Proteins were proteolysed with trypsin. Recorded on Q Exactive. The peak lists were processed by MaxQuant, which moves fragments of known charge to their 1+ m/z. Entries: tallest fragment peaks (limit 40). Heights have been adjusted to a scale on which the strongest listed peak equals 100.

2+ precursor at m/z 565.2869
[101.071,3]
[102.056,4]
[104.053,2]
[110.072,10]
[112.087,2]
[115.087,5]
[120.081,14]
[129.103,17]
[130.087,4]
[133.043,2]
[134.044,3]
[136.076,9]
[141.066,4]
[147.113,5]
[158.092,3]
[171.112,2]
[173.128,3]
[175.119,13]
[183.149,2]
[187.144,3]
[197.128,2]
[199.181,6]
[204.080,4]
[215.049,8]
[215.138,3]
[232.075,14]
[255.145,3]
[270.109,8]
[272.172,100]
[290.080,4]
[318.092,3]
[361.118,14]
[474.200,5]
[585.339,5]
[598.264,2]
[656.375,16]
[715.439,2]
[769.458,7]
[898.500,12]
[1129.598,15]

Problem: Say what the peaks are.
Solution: immonium E = 102.056; immonium R-NH3 = 112.087; immonium C(cam) = 133.043; y(1)-NH3 = 158.092; internal-AV = 171.112; y(1) = 175.119; a(2) = 204.080; b(2) = 232.075; y(2)-NH3 = 255.145; y(2) = 272.172; internal-C[+57.0215]E = 290.080; b(3) = 361.118; b(4) = 474.200; y(5) = 585.339; y(6) = 656.375; y(7) = 769.458; y(8) = 898.500

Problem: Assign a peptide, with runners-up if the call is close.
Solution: AC[+57.0215]EIAVVDPR (very strong)

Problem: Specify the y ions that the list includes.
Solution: y1, y2, y5, y6, y7 and y8.